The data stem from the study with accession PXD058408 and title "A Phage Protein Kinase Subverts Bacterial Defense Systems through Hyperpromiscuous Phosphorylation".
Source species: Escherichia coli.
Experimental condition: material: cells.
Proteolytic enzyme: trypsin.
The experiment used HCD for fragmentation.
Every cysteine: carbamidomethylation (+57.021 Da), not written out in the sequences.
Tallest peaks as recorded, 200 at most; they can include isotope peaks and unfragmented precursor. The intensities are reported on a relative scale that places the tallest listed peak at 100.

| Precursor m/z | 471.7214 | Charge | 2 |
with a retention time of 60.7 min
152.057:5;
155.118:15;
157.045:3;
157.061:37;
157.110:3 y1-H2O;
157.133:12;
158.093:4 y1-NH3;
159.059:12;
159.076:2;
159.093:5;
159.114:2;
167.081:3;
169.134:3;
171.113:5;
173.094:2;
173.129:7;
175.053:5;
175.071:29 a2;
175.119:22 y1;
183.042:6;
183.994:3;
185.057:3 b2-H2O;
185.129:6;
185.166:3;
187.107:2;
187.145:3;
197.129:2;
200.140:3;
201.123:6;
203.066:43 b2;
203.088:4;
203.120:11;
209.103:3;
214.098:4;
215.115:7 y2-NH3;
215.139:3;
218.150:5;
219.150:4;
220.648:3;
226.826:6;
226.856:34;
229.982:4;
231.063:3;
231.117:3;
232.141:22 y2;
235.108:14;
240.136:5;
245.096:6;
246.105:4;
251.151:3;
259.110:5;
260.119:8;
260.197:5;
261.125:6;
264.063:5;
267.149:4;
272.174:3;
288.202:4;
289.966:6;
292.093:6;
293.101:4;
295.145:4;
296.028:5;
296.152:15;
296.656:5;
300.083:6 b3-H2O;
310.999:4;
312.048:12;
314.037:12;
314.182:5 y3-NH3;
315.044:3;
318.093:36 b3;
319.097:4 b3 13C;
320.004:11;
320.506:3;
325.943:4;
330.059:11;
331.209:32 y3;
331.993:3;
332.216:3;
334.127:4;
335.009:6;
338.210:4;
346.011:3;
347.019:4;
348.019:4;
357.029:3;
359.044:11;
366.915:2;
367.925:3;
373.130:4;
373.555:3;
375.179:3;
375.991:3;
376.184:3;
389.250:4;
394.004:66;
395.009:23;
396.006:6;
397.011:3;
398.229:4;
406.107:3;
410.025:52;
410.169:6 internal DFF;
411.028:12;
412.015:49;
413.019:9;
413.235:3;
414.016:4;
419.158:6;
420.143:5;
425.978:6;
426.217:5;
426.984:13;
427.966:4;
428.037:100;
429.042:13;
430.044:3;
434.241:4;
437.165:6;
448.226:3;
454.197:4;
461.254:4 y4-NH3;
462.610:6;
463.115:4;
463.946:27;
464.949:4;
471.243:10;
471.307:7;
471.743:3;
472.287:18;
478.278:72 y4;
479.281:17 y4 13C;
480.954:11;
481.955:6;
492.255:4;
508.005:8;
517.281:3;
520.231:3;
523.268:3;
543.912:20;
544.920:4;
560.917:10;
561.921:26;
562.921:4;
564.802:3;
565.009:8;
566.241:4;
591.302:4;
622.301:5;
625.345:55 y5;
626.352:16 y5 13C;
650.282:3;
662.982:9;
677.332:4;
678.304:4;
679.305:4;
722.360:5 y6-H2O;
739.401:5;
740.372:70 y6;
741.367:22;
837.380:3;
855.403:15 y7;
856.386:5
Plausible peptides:
- SDDFFVGR (0.99)
Formula: C42H59N11O14 | Monoisotopic mass: 941.4243 Da | Mass error: +4.2 ppm | Source protein: Outer membrane porin F (ompF, P02931) | Organism: Escherichia coli | Peptide ends: one end was not made by the enzyme